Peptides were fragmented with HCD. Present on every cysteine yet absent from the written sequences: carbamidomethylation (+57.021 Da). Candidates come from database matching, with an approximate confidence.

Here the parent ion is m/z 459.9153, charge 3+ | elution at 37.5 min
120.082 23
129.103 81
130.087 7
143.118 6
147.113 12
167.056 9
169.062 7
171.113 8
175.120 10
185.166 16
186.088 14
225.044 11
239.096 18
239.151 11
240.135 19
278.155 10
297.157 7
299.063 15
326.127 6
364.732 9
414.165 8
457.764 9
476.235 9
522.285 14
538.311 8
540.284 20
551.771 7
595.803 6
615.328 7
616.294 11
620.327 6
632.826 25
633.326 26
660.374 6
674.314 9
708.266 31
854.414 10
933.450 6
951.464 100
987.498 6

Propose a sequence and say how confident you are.
LGQKPGGSDFLMK
Posterior probability: 0.99
Also possible: none

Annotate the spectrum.
F immonium 120.082
y1-H2O 129.103
y1-NH3 130.087
a2 143.118
y1 147.113
b2 171.113
internal GQ 186.088
y2 278.155
internal PGGSD 414.165
y9^2 476.235
y4 538.311
y10^2 540.284
y11-NH3^2 595.803
y12^2 632.826
y12^2 iso1 633.326
y8 854.414
y9-H2O 933.450
y9 951.464
b10 987.498

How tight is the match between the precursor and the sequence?
The m/z should be 459.9114 in theory, so the error is +8.6 ppm.

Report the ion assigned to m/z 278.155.
The ion observed at m/z 278.155 is y2. It represents the last 2 residues (MK), charge 1+.

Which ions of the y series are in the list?
y1, y2, y4, y8, y9, y10 and y12.

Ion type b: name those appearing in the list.
b2 and b10.